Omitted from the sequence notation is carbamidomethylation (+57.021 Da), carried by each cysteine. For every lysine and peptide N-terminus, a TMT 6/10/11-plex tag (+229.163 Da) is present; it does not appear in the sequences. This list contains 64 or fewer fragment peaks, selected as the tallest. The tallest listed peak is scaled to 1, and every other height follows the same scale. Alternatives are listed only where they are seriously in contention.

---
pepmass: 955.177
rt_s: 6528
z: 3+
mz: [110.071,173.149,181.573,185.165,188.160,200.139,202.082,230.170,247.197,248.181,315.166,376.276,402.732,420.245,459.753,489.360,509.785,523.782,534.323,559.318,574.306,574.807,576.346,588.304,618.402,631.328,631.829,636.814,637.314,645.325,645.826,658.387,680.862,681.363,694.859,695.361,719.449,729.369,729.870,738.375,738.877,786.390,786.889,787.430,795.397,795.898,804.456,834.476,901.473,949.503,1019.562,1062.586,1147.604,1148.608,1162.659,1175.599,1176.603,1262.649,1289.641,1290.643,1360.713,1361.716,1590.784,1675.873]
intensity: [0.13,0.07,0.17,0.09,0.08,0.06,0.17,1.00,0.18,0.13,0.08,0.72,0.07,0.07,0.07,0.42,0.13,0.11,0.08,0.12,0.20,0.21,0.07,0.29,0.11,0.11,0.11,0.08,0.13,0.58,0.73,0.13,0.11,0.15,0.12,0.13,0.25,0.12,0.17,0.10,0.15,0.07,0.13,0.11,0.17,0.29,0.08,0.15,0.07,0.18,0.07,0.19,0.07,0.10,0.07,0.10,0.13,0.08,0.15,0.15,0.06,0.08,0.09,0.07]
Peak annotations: 376.276 -> y1, 489.360 -> y2, 618.402 -> y3, 719.449 -> y4, 834.476 -> y5, 949.503 -> y6, 1062.586 -> y7, 420.245 -> b1, 576.346 -> b2, 804.456 -> b4, 402.732 -> b4++, 459.753 -> b5++, 523.782 -> b6++, 1175.599 -> b7, 588.304 -> b7++, 1289.641 -> b8, 645.325 -> b8++, 694.859 -> b9++, 738.375 -> b10++, 795.397 -> b11++, 901.473 -> b13++, 559.318 -> b2-NH3, 658.387 -> b3-NH3, 787.430 -> b4-NH3, 636.814 -> b8-NH3++, 729.369 -> b10-H2O++, 786.390 -> b11-H2O++, 786.889 -> b11-NH3++, 1147.604 -> a7, 202.082 -> internal-SN, 315.166 -> internal-SNL, 230.170 -> whole tag, 645.826 -> b8++ M+1, 695.361 -> b9++ M+1, 729.870 -> b10-H2O++ M+1, 738.877 -> b10++ M+1, 795.898 -> b11++ M+1, 1148.608 -> a7 M+1, 1176.603 -> b7 M+1, 1290.643 -> b8 M+1
Putative peptide: W[+3.9949]RVENQENVSNLVIDDTELK
P(correct): 90%
Modifications: oxidation to kynurenine on W1
Theoretical neutral mass: 2862.5129 Da
Bonds covered: 17 of 19
Organism: Mus musculus
Neutral mass: 2862.509 Da
Order not fixed by the main ion series: V3-E4, L12-V13

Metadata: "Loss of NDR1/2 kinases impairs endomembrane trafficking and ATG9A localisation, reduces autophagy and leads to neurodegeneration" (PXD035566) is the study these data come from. Source organism: Mus musculus. Sample conditions: strain: C57BL/6J background; material: hippocampus; time: postnatal day 20; extract: total proteome (phospho-enrichment flow-through), high-pH reversed-phase fraction; tmt mix: 5 control and 5 Ndr1/2 double knockout hippocampi; fraction: high-pH fraction 4. The enzyme used for digestion was trypsin. Spectra were acquired by HCD fragmentation; the instrument was Orbitrap Eclipse.